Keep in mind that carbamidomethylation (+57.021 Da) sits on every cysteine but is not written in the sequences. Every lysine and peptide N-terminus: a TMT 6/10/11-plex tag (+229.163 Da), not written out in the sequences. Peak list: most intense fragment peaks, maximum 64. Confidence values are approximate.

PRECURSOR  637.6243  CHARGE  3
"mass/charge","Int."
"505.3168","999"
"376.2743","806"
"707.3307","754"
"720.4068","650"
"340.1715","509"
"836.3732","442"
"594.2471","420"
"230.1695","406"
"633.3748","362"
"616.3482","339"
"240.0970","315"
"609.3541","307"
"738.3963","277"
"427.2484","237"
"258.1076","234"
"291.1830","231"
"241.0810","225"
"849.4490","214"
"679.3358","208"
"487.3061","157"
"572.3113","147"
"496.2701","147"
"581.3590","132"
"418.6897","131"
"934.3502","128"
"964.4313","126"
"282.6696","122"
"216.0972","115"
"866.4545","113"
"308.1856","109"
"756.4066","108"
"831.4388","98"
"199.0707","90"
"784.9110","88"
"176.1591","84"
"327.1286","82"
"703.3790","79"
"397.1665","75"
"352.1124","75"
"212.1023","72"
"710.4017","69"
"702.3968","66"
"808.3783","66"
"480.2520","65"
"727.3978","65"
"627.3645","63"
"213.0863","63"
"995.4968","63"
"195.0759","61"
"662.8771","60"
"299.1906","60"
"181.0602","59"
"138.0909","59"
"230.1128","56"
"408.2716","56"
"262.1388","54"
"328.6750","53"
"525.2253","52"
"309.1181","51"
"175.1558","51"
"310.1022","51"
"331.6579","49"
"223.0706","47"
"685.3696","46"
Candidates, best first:
- S[Phospho]QS[Phospho]IEQESQEK (confidence 0.99)
Mods: phosphorylation on S1 and phosphorylation on S3
Theoretical neutral mass: 1909.8477 Da
Peak assignments: 376.27 [y1], 505.32 [y2], 633.37 [y3], 720.41 [y4], 849.45 [y5], 397.17 [b1], 525.23 [b2], 934.35 [b5], 487.31 [y2-H2O], 616.35 [y3-NH3], 308.19 [y3-H2O++], 702.40 [y4-H2O], 703.38 [y4-NH3], 831.44 [y5-H2O], 480.25 [y6-H2O++], 427.25 [b2-H3PO4], 594.25 [b3-H3PO4], 707.33 [b4-H3PO4], 836.37 [b5-H3PO4], 964.43 [b6-H3PO4], 216.10 [int. SQ], 230.11 [int. EQ-CO], 240.10 [int. EQ-H2O], 258.11 [int. EQ], 230.17 [whole tag]

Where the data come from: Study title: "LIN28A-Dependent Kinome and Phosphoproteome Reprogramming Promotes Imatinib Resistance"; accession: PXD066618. The sample analysed here came from Homo sapiens. Sample details: material: cells; medium: IMDM with GlutaMAX and 10% fetal bovine serum; extract: pSer/pThr phosphopeptides (Ti4+-IMAC). Peptides were generated by digestion with trypsin. How were the spectra acquired? On Q Exactive Plus, using HCD.